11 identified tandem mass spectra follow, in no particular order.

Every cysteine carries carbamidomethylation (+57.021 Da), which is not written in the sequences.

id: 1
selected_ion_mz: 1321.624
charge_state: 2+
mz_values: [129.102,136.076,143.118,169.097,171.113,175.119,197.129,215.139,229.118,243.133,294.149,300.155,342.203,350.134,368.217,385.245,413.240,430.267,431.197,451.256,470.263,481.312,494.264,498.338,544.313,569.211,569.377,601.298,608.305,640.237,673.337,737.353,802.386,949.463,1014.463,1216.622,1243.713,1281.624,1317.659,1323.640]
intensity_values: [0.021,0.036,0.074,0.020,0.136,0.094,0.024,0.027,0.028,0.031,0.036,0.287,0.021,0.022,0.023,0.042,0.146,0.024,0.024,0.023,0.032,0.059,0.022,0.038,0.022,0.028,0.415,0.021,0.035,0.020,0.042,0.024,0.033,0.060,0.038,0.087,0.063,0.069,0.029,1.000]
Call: AVEIIGMEMATDTPAVFEENSLM[+15.9949]K (confidence 0.90)
Bonds covered: 7 of 23
Interpreted peaks: 294.15: y2+; 494.26: y4+; 608.31: y5+; 737.35: y6+; 171.11: b2+; 300.16: b3+; 413.24: b4+; 129.10: y1-H2O+; 430.27: y4-CH4SO+; 949.46: y8-CH4SO+; 1216.62: y11-CH4SO+; 143.12: a2+; 385.25: a4+; 342.20: internal VEI; 431.20: internal IGME

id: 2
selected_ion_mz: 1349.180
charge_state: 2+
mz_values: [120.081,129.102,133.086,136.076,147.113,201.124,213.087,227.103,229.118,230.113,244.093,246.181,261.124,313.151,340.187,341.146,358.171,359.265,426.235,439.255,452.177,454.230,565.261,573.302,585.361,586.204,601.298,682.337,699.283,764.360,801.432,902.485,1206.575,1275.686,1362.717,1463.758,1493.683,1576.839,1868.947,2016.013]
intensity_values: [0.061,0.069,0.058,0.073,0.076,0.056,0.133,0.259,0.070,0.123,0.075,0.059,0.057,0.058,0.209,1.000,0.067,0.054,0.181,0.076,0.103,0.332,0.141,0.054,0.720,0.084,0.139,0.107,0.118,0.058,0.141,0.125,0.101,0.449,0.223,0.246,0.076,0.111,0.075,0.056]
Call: VEPDQIFYELTSPYLTSEPEIVK (confidence 0.99)
Bonds covered: 13 of 22
Interpreted peaks: 147.11: y1+; 246.18: y2+; 359.27: y3+; 585.36: y5+; 801.43: y7+; 902.49: y8+; 1275.69: y11+; 1362.72: y12+; 1463.76: y13+; 1576.84: y14+; 1868.95: y16+; 2016.01: y17+; 229.12: b2+; 682.34: b6+; 129.10: y1-H2O+; 201.12: a2+; 213.09: internal PD; 227.10: internal EP; 244.09: internal DQ; 261.12: internal PY; 340.19: internal PEI; 341.15: internal PDQ; 439.26: internal PEIV; 454.23: internal PDQI; 601.30: internal PDQIF; 764.36: internal PDQIFY; 120.08: imm F; 136.08: imm Y

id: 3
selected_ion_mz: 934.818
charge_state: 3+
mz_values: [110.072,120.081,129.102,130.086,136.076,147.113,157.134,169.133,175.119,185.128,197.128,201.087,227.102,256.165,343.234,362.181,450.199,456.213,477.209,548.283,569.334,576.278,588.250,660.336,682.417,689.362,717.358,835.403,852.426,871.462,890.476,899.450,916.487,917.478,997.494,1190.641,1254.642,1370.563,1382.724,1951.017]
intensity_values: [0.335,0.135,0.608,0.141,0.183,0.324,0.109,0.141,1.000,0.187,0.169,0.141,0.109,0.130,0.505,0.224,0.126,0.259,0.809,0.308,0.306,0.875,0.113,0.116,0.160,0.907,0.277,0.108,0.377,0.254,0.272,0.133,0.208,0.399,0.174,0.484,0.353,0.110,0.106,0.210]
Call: [-17.0265]-QLHDVLYPTQEIKPVNM[+15.9949]DIPEPVK (confidence 0.90)
Bonds covered: 11 of 23
Interpreted peaks: 147.11: y1+; 343.23: y3+; 569.33: y5+; 682.42: y6+; 1254.64: y11+; 1382.72: y12+; 1951.02: y17+; 362.18: b3+; 477.21: b4+; 576.28: b5+; 689.36: b6+; 852.43: b7+; 129.10: y1-H2O+; 130.09: y1-NH3+; 1190.64: y11-CH4SO+; 835.40: b7-NH3+; 197.13: a2+; 548.28: a5+; 227.10: internal PE; 110.07: imm H; 136.08: imm Y

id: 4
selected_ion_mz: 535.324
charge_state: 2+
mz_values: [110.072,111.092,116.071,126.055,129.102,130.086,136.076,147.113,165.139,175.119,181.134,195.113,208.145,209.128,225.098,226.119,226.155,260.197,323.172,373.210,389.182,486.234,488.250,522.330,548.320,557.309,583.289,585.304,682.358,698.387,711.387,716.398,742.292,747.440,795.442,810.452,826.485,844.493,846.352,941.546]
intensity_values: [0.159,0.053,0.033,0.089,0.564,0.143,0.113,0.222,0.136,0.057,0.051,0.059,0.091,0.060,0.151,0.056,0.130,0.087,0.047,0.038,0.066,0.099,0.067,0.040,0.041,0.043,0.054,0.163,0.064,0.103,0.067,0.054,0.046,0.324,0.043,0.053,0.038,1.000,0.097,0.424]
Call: KPPPQYVLK (confidence 0.99)
Bonds covered: 7 of 8
Interpreted peaks: 147.11: y1+; 260.20: y2+; 522.33: y4+; 747.44: y6+; 844.49: y7+; 941.55: y8+; 226.16: b2+; 548.32: b5+; 711.39: b6+; 810.45: b7+; 129.10: y1-H2O+; 130.09: y1-NH3+; 208.15: b2-H2O+; 209.13: b2-NH3+; 195.11: internal PP; 226.12: internal PQ; 323.17: internal PPQ; 389.18: internal PQY; 486.23: internal PPQY; 488.25: internal PQYV; 583.29: internal PPPQY; 585.30: internal PPQYV; 682.36: internal PPPQYV; 698.39: internal PPQYVL; 136.08: imm Y

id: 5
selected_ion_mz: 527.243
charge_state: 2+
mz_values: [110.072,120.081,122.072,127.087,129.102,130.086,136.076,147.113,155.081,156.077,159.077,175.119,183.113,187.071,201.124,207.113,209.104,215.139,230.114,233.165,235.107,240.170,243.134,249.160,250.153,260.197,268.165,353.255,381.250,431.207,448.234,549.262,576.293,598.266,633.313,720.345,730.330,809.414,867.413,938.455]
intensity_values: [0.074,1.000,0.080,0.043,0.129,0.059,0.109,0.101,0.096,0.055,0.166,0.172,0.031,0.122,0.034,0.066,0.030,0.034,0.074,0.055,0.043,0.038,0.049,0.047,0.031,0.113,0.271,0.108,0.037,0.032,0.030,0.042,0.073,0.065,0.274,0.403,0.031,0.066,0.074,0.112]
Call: DAFSGGACLR (confidence 0.99)
Bonds covered: 7 of 9
Interpreted peaks: 175.12: y1+; 448.23: y3+; 576.29: y5+; 633.31: y6+; 720.35: y7+; 867.41: y8+; 938.46: y9+; 187.07: b2+; 431.21: y3-NH3+; 159.08: a2+; 207.11: internal FS-CO; 235.11: internal FS; 120.08: imm F

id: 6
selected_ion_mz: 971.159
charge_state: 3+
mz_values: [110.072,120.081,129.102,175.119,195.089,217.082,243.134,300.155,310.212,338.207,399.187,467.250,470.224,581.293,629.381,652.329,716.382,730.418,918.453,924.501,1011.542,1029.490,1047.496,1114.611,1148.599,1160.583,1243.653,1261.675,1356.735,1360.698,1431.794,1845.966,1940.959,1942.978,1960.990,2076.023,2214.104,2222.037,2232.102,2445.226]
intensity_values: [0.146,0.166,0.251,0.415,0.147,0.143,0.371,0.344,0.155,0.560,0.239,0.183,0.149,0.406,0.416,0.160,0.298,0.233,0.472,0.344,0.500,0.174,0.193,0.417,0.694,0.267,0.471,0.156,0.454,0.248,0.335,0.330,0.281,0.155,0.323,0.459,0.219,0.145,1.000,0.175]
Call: [-17.0265]-QLLEGGVGVDDGEEVGLLHSGHTPIMIR (confidence 0.99)
Bonds covered: 14 of 27
Interpreted peaks: 175.12: y1+; 629.38: y5+; 924.50: y8+; 1011.54: y9+; 1148.60: y10+; 1261.68: y11+; 1431.79: y13+; 1845.97: y17+; 1960.99: y18+; 2076.02: y19+; 2232.10: y21+; 2445.23: y24+; 338.21: b3+; 467.25: b4+; 581.29: b6+; 1942.98: y18-H2O+; 2214.10: y21-H2O+; 310.21: a3+; 195.09: internal GH; 243.13: internal LE; 300.16: internal LEG; 110.07: imm H

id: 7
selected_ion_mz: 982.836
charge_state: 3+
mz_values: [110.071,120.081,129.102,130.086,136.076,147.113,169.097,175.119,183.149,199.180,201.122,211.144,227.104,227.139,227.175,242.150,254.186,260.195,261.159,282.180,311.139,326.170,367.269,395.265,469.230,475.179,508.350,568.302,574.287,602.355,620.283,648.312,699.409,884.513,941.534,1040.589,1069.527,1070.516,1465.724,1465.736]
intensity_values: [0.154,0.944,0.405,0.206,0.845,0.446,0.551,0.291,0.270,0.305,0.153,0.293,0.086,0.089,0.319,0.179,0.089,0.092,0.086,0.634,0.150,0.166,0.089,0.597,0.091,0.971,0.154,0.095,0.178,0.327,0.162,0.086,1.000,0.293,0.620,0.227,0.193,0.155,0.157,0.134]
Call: ILQGEYDHLPEVAFYMVGPIEEVVAK (confidence 0.90)
Bonds covered: 8 of 25
Interpreted peaks: 147.11: y1+; 884.51: y8+; 941.53: y9+; 1040.59: y10+; 227.18: b2+; 1069.53: b9+; 648.31: b11++; 1465.74: b13+; 129.10: y1-H2O+; 130.09: y1-NH3+; 201.12: y2-NH3+; 199.18: a2+; 183.15: internal LP-CO; 211.14: internal LP; 227.10: internal PE; 242.15: internal LQ; 311.14: internal FY; 326.17: internal PEV; 469.23: internal PIEE; 568.30: internal PIEEV; 110.07: imm H; 120.08: imm F; 136.08: imm Y

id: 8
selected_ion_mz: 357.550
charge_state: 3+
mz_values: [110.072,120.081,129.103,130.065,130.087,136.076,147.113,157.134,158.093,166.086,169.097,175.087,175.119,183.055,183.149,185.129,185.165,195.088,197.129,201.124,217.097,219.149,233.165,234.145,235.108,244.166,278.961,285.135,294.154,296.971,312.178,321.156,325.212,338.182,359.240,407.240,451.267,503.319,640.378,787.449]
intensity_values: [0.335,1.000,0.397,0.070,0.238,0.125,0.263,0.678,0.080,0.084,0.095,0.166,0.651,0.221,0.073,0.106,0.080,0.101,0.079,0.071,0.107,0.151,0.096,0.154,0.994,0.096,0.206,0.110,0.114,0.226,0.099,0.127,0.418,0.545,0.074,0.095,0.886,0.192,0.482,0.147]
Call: AIVFHGVLSK (confidence 0.99)
Bonds covered: 6 of 9
Interpreted peaks: 147.11: y1+; 234.15: y2+; 503.32: y5+; 640.38: y6+; 787.45: y7+; 185.13: b2+; 129.10: y1-H2O+; 130.09: y1-NH3+; 312.18: y6-NH3++; 157.13: a2+; 294.15: internal HGV; 407.24: internal HGVL; 110.07: imm H; 120.08: imm F

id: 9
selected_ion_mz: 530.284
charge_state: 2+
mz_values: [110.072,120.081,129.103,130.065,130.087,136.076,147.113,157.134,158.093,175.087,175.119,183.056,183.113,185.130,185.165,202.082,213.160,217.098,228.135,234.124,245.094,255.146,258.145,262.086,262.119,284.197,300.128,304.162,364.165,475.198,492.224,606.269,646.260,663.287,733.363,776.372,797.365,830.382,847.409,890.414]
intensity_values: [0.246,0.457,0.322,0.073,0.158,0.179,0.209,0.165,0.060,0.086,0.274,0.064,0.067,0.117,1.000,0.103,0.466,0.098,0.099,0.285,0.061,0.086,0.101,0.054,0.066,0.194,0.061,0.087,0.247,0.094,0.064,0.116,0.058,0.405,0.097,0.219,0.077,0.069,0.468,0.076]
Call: VIALGNQCGK (confidence 0.99)
Bonds covered: 7 of 9
Interpreted peaks: 147.11: y1+; 364.17: y3+; 492.22: y4+; 606.27: y5+; 663.29: y6+; 776.37: y7+; 847.41: y8+; 213.16: b2+; 284.20: b3+; 129.10: y1-H2O+; 130.09: y1-NH3+; 475.20: y4-NH3+; 646.26: y6-NH3+; 830.38: y8-NH3+; 185.17: a2+; 157.13: internal IA-CO; 185.13: internal IA; 300.13: internal GNQ

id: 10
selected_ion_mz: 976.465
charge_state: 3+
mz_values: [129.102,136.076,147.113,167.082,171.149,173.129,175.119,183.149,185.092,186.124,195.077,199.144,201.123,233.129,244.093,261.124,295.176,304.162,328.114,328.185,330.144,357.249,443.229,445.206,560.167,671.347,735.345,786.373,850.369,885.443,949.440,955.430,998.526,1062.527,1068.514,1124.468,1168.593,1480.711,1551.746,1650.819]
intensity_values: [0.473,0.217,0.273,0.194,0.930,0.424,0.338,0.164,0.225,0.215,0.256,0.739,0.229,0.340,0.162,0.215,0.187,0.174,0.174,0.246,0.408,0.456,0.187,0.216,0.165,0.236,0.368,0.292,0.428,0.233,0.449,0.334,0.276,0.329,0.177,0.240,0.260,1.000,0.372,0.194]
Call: VVETDPSPYCIVSPDTVIHCEGDPIK (confidence 0.90)
Bonds covered: 7 of 25
Species: Trichoplusia ni
Interpreted peaks: 147.11: y1+; 357.25: y3+; 955.43: y8+; 1068.51: y9+; 1480.71: y13+; 199.14: b2+; 328.19: b3+; 129.10: y1-H2O+; 171.15: a2+; 445.21: internal PSPY; 136.08: imm Y

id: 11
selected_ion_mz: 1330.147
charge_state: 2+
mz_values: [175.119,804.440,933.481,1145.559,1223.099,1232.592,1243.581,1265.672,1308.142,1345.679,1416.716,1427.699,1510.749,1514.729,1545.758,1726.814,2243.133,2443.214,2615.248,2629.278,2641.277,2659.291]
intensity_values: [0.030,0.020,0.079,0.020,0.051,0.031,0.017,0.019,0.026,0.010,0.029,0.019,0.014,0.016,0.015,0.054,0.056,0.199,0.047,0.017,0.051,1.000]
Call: TDAEAVLREEEAISPDELSVAQMR (confidence 0.90)
Bonds covered: 10 of 23
Interpreted peaks: 175.12: y1+; 804.44: y7+; 933.48: y8+; 1145.56: y10+; 1232.59: y11+; 1345.68: y12+; 1416.72: y13+; 1545.76: y14+; 2243.13: y20+; 2443.21: y22+; 1243.58: b11+; 1427.70: b13+; 1514.73: b14+; 1726.81: b16+; 2659.29: prec+

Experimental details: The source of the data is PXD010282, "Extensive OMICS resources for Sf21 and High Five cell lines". Species in the dataset: Spodoptera frugiperda and Trichoplusia ni. enzyme=trypsin. Fragments with a clear isotope pattern were recalculated as singly charged ions.